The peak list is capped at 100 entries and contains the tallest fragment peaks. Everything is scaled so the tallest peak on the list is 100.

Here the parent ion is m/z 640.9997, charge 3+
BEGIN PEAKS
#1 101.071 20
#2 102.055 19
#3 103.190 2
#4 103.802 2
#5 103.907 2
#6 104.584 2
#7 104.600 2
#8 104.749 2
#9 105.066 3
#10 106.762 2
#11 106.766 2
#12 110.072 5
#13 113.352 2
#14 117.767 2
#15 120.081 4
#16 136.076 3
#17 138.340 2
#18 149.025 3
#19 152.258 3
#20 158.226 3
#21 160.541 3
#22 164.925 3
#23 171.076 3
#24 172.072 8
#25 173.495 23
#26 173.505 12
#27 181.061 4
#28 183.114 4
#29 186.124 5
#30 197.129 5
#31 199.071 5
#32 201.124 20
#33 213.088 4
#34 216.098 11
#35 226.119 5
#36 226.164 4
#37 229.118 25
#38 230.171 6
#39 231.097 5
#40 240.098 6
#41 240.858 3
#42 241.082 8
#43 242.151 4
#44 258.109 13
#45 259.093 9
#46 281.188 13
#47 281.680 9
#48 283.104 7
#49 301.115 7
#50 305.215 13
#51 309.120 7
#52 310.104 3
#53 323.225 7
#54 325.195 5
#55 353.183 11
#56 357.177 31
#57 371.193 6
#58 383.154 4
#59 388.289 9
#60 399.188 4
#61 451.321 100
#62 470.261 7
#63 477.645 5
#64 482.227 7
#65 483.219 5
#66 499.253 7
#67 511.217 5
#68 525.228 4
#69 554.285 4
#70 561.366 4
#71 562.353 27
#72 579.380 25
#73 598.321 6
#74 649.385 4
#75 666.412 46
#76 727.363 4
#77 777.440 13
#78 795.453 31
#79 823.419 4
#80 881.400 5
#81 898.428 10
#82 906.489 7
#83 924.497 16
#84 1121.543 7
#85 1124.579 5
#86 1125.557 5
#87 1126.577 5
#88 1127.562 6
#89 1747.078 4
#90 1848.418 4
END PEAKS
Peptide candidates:
#1 VEQLGAEGNVEESQK(+304.21) (99%)
Mods: a TMTpro tag on K15
Molecular formula: C74[13C]7H134N20[15N]2O31
Theoretical neutral mass: 1919.9761 Da
Backbone bonds with an ion: 11 of 14
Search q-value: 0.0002
Protein match: Putative RNA-binding protein Luc7-like 2 (Luc7l2, Q7TNC4)
Protein positions: 140-154
Measured neutral mass: 1919.977 Da
Order not shown by the fragments: V1-E2, G5-A6, G8-N9
Peak identities:
* 101.071 = Imm-Q
* 102.055 = Imm-E
* 172.072 = internal-GN
* 201.124 = a2+
* 216.098 = internal-SQ
* 226.164 = y1++
* 229.118 = b2+
* 231.097 = internal-EE-CO
* 240.098 = internal-EQ-H2O
* 241.082 = internal-EE-H2O
* 242.151 = internal-QL
* 258.109 = internal-EQ
* 259.093 = internal-EE
* 281.680 = y2-NH3++
* 283.104 = internal-EGN-H2O
* 301.115 = internal-EGN
* 305.215 = cleaved tag
* 325.195 = y3-NH3++
* 353.183 = internal-EQL-H2O
* 357.177 = b3+
* 371.193 = internal-EQL
* 451.321 = y1+
* 470.261 = b4+
* 561.366 = y2-H2O+
* 562.353 = y2-NH3+
* 579.380 = y2+
* 598.321 = b6+
* 649.385 = y3-NH3+
* 666.412 = y3+
* 727.363 = b7+
* 777.440 = y4-H2O+
* 795.453 = y4+
* 881.400 = b9-NH3+
* 898.428 = b9+
* 906.489 = y5-H2O+
* 924.497 = y5+

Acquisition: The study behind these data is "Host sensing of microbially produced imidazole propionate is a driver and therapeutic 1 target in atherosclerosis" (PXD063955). Origin (species): Mus musculus. The enzyme used for digestion was trypsin. The spectra come from Orbitrap Fusion, and fragmentation was by HCD.